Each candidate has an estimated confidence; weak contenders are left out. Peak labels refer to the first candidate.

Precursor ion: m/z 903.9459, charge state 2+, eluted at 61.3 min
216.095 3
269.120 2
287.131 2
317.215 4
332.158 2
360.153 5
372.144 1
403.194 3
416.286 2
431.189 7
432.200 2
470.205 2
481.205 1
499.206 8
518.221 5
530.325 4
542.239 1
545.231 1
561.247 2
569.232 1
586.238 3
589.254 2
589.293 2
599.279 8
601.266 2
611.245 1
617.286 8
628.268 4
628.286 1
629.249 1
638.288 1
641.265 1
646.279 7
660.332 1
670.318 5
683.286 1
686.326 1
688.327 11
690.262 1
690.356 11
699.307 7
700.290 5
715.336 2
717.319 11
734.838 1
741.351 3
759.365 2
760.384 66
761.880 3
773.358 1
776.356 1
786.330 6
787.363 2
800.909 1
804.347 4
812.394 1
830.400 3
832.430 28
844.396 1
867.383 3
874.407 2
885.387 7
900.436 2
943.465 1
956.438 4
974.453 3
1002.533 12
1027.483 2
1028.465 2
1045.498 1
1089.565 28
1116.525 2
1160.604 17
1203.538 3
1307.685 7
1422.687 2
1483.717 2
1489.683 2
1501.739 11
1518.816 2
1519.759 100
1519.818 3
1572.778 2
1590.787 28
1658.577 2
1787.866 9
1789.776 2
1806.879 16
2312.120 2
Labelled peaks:
317.215	y3
416.286	y4
530.325	y5
690.356	y6
832.430	y8
1002.533	y10
1089.565	y11
1160.604	y12
1307.685	y13
1422.687	y14
1519.759	y15
760.384	y15(2+)
1590.787	y16
216.095	b2
287.131	b3
499.206	b5
646.279	b6
717.319	b7
804.347	b8
974.453	b10
1045.498	b11
1116.525	b12
1489.683	b15
1501.739	y15-H2O
1572.778	y16-H2O
269.120	b3-H2O
481.205	b5-H2O
628.268	b6-H2O
629.249	b6-NH3
699.307	b7-H2O
700.290	b7-NH3
786.330	b8-H2O
885.387	b9-H2O
956.438	b10-H2O
1027.483	b11-H2O
1028.465	b11-NH3
776.356	a8
360.153	PDF internal
431.189	APDF internal
518.221	PDFAS internal
617.286	PDFASV internal
Candidate: NTAPDFASVAAAC(cam)NVAVK with an M+1 precursor
Assignment confidence: probable, 90%
Lower-ranked matches: none close
PTMs: carbamidomethylation on C13 | Monoisotopic mass: 1804.8778 Da | Intensity explained: 77% | Backbone bonds with an ion: 13 of 17 | Stretches of unproven order: N1-T2, V9-A10, A16-K18

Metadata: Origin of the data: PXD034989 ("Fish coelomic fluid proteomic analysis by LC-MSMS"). Proteins were digested with trypsin. The mass spectrometer used for acquisition was timsTOF Pro.